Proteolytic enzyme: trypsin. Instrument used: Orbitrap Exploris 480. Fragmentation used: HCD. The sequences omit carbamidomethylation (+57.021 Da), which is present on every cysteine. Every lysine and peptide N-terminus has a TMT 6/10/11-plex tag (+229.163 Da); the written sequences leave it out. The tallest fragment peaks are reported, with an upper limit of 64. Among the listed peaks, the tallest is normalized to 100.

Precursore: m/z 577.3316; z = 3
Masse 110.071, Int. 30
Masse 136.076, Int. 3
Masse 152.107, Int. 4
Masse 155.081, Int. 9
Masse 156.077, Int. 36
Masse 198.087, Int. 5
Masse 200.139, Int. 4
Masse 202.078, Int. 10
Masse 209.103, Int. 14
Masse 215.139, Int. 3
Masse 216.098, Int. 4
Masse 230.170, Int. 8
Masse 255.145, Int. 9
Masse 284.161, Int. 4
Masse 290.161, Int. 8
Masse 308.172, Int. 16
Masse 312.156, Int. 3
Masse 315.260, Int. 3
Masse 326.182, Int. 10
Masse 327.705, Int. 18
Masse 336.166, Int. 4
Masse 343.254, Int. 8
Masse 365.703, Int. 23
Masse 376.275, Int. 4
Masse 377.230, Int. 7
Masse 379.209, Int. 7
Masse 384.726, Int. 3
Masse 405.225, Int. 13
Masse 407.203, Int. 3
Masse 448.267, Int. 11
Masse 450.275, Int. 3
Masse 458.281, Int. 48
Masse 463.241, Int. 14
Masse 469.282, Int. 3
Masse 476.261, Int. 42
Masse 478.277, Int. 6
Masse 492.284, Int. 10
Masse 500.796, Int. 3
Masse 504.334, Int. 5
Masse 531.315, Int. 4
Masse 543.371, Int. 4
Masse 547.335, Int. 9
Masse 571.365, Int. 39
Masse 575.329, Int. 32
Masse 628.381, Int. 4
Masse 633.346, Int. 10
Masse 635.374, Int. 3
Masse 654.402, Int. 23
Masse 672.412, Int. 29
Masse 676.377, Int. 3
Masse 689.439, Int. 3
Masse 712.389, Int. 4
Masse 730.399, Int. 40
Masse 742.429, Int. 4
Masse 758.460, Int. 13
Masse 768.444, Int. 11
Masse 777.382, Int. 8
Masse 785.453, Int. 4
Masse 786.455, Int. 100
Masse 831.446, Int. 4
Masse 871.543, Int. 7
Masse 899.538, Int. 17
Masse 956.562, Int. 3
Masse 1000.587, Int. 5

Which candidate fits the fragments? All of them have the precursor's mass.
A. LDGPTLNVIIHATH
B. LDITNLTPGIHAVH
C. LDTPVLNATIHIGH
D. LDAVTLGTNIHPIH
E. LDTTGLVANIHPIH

Chosen: B (LDITNLTPGIHAVH). Matched b and y ion counts: 3 for A, 15 for B, 5 for C, 9 for D and 6 for E.

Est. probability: 99%
Ion assignments: y_1 at 156.077 | y_2 at 255.145 | y_3 at 326.182 | y_4 at 463.241 | y_6 at 633.346 | y_7 at 730.399 | y_7(2+) at 365.703 | y_8 at 831.446 | b_1 at 343.254 | b_2 at 458.281 | b_3 at 571.365 | b_4 at 672.412 | b_5 at 786.455 | b_6 at 899.538 | b_7 at 1000.587 | y_3-18 at 308.172 | b_4-18 at 654.402 | b_5-18 at 768.444 | a_1 at 315.260 | a_3 at 543.371 | a_5 at 758.460 | a_6 at 871.543 | int(PG) at 155.081 | int(TN-18) at 198.087 | int(HA) at 209.103 | int(IT) at 215.139 | int(TN) at 216.098 | int(GIHA) at 379.209 | int(PGIH) at 405.225 | int(PGIHA) at 476.261 | int(PGIHAV) at 575.329 | H immonium at 110.071 | intact tag at 230.170